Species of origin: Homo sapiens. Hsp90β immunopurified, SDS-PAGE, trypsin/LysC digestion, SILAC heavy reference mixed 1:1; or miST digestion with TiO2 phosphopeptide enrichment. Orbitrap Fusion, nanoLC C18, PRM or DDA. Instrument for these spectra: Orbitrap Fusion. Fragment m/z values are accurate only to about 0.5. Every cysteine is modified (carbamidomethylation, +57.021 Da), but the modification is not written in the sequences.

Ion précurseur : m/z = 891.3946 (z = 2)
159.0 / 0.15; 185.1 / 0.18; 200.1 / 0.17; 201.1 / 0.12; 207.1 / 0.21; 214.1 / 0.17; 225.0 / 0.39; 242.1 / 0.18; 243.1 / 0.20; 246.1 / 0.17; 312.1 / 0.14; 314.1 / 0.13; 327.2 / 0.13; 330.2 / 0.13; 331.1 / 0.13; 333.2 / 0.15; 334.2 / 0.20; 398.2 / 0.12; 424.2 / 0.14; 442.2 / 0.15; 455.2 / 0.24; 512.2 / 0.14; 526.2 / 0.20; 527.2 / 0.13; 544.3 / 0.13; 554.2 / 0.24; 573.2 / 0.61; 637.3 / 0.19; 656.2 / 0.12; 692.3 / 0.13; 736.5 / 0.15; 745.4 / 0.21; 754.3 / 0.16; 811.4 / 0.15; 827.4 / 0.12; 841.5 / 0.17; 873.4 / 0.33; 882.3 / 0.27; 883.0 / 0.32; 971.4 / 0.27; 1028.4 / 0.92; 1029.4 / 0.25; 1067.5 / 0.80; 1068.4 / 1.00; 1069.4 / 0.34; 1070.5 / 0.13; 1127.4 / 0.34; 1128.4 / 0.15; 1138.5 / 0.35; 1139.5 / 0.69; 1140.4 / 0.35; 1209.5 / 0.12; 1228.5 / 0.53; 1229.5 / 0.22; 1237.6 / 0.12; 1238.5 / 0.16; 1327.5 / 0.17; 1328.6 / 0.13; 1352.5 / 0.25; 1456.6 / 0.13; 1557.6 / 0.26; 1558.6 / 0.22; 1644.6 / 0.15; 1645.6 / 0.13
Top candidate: HSTEVTVGPEGDMPCR[+10.0083], probability 0.99
Calculated mass: 1780.7748 Da | From protein: Protein arginine N-methyltransferase 7 (PRMT7, Q9NVM4) | Taxon: Homo sapiens
Fragment assignments: y1 185.1, b2-H2O 207.1, b2 225.0, y2-H2O 327.2, y3-H2O 424.2, y3 442.2, b4 455.2, a5 526.2, b5 554.2, y4 573.2, b6-H2O 637.3, y6 745.4, b7 754.3, b8 811.4, prec-H2O 2+ 882.3, y8 971.4, y9 1028.4, y9 isotope 1029.4, y10 1127.4, y10 isotope 1128.4, b12 1209.5, y11 1228.5, y11 isotope 1229.5, y12 1327.5, y12 isotope 1328.6, y13 1456.6, y14 1557.6, y14 isotope 1558.6, y15 1644.6, y15 isotope 1645.6